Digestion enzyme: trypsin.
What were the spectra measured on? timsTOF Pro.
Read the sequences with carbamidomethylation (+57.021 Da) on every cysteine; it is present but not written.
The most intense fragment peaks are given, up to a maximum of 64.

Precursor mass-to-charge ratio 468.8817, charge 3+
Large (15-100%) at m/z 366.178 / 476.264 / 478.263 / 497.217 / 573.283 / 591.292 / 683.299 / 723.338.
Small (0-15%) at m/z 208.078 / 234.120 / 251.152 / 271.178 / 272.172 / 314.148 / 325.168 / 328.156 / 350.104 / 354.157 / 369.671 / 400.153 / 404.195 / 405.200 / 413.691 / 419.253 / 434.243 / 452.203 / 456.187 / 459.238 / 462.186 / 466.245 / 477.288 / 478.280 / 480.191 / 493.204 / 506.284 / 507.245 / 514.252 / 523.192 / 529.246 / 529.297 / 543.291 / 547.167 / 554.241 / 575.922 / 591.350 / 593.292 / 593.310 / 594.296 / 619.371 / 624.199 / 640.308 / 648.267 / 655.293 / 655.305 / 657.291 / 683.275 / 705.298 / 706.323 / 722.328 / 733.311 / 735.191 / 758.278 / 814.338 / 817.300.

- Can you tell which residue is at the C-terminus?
  R = arginine.

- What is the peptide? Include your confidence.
  DLHMWMDGMIR
Confidence: very high

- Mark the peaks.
  476.264 [y4] | 591.292 [y5] | 722.328 [y6] | 366.178 [b3] | 497.217 [b4] | 683.299 [b5] | 814.338 [b6] | 271.178 [y2-17] | 459.238 [y4-17] | 573.283 [y5-18] | 705.298 [y6-17] | 456.187 [b7-18^2] | 655.305 [a5] | 251.152 [int LH]